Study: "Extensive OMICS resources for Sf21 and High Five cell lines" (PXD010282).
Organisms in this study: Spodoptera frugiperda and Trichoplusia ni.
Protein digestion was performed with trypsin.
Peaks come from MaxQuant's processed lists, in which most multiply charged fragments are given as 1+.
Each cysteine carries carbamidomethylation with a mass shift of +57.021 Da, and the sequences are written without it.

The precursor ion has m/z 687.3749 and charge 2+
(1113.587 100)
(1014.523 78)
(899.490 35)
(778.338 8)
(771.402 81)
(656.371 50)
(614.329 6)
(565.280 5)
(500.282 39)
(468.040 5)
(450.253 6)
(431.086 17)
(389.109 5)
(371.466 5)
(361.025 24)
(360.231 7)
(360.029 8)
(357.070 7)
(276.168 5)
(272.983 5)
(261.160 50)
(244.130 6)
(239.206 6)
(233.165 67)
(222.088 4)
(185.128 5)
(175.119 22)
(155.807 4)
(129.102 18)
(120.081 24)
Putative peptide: FIVDKDGVPVER (confidence 0.99)
Calculated mass: 1372.7351 Da | Error: +0.1 ppm | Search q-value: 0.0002 | Measured neutral mass: 1372.735 Da | Residues the ladder does not order: F1-I2, G7-V8, P9-E11
Peak identities: [(120.081, "imm(F)"), (175.119, "y1"), (233.165, "a2"), (244.130, "DK internal"), (261.160, "b2"), (360.231, "b3"), (450.253, "y8++"), (500.282, "y4"), (656.371, "y6"), (771.402, "y7"), (899.490, "y8"), (1014.523, "y9"), (1113.587, "y10")]